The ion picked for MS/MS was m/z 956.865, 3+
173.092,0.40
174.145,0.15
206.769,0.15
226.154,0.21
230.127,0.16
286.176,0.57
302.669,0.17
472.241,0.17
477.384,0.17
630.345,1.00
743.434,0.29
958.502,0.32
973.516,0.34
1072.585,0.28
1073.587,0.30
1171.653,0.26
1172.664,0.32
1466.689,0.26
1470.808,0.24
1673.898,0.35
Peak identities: 630.345 = y5+, 743.434 = y6+, 973.516 = y8+, 1072.585 = y9+, 1171.653 = y10+, 1470.808 = y13+, 173.092 = b2+, 286.176 = b3+, 226.154 = int PK, 1073.587 = y9+ 13C, 1172.664 = y10+ 13C
Interpretation: TALLDAAGVASLLTTAEVVVTEIPKEEK
Est. probability: 0.90
PTMs: none
Calculated monoisotopic mass: 2867.5743 Da
Explained intensity: 69%

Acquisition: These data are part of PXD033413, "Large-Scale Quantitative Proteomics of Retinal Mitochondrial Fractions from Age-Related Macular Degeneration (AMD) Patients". The sample derives from Homo sapiens. The protease here was trypsin. Instrument of acquisition: Orbitrap Fusion Lumos.